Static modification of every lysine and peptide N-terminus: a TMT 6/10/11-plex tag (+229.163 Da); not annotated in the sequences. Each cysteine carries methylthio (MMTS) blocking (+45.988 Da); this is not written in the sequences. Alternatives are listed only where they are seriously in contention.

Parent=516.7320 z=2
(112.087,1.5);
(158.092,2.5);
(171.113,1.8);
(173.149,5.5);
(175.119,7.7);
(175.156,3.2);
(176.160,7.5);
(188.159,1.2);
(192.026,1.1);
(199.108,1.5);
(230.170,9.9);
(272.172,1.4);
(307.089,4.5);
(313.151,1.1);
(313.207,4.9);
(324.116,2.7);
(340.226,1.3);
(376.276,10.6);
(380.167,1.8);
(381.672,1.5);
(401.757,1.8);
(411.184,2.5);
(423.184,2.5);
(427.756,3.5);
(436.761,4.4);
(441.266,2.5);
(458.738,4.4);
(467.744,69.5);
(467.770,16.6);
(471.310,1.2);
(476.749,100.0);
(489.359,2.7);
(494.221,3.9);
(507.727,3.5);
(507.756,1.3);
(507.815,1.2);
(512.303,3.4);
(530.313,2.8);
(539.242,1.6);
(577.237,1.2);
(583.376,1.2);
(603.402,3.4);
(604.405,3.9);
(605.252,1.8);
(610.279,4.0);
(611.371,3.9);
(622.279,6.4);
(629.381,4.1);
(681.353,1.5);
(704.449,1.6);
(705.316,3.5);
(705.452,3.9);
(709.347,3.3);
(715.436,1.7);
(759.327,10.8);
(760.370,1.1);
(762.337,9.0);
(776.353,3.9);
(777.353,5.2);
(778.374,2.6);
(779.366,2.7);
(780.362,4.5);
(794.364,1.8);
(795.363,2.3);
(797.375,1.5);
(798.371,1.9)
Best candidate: AAS[+79.9663]AVCR
P(correct): 0.98
Molecular formula: C35[13C]4H71N11[15N]O14PS2
Calculated monoisotopic mass: 1031.4496 Da
Explained intensity: 33%
Backbone bonds with an ion: 4 of 6
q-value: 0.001
Protein's organism: Mus musculus
Peaks accounted for: 112.087 [Imm-R-17] | 158.092 [y1-17] | 175.119 [y1] | 230.170 [tag ion] | 307.089 [y2-17] | 324.116 [y2] | 423.184 [y3] | 441.266 [b3-98] | 467.744 [p-98^2] | 494.221 [y4] | 507.727 [p-18^2] | 512.303 [b4-98] | 539.242 [b3] | 610.279 [b4] | 611.371 [b5-98] | 681.353 [a5] | 709.347 [b5] | 760.370 [b6-98]

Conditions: The sample was sourced from Mus musculus. The peptides result from digestion with trypsin. The data come from Orbitrap Fusion Lumos.